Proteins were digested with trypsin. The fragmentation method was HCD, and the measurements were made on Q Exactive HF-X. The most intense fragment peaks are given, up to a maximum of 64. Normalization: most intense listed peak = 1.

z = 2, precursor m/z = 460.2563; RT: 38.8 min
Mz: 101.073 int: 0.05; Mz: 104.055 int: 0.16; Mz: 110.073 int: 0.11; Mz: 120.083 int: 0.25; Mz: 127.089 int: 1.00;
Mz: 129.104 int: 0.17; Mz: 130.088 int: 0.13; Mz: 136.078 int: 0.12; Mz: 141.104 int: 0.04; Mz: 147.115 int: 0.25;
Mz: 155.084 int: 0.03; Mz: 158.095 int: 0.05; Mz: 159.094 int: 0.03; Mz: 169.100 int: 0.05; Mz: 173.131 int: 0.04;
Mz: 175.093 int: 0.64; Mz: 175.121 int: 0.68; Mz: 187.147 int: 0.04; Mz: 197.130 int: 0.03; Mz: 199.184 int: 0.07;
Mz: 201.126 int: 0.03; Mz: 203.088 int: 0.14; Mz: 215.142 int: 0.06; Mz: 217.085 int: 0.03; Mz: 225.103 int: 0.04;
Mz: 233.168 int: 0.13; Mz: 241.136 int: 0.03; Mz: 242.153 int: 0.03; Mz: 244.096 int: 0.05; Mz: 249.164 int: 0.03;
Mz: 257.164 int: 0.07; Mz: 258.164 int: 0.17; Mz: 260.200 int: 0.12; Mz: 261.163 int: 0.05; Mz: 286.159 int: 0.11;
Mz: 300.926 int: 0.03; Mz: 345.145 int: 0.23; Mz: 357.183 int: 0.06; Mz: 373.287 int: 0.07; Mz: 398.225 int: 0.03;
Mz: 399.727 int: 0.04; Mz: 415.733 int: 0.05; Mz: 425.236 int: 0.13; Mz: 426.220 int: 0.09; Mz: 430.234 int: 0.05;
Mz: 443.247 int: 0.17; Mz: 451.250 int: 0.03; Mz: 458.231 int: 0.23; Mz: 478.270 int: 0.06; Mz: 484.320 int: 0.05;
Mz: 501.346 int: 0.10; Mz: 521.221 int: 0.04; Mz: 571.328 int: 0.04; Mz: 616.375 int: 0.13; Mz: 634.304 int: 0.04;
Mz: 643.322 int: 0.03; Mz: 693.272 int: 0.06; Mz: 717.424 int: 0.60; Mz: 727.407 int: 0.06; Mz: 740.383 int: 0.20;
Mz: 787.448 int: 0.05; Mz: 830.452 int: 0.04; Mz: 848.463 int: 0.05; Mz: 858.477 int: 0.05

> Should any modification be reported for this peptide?
No, none to report.

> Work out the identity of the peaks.
* 147.12 = y1+ +K
* 260.20 = y2+ +I
* 373.29 = y3+ +L
* 501.35 = y4+ +Q
* 616.38 = y5+ +D
* 717.42 = y6+ +T
* 848.46 = y7+ +M
* 203.09 = b2+ +AM
* 129.10 = y1-H2O+
* 130.09 = y1-NH3+
* 484.32 = y4-NH3+
* 830.45 = y7-H2O+
* 415.73 = y7-H2O++
* 175.09 = a2+
* 451.25 = precursor-H2O++
* 345.15 = int. TDQ
* 357.18 = int. DQL
* 458.23 = int. TDQL
* 101.07 = imm. Q
* 104.06 = imm. M

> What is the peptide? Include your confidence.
{"AMTDQLIK": "99%"}

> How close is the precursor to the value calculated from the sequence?
The computed m/z is 460.2495; the error is therefore +14.8 ppm.

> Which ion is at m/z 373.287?
m/z 373.287 is assigned as y3+, that is, the last 3 residues (LIK), charge 1+.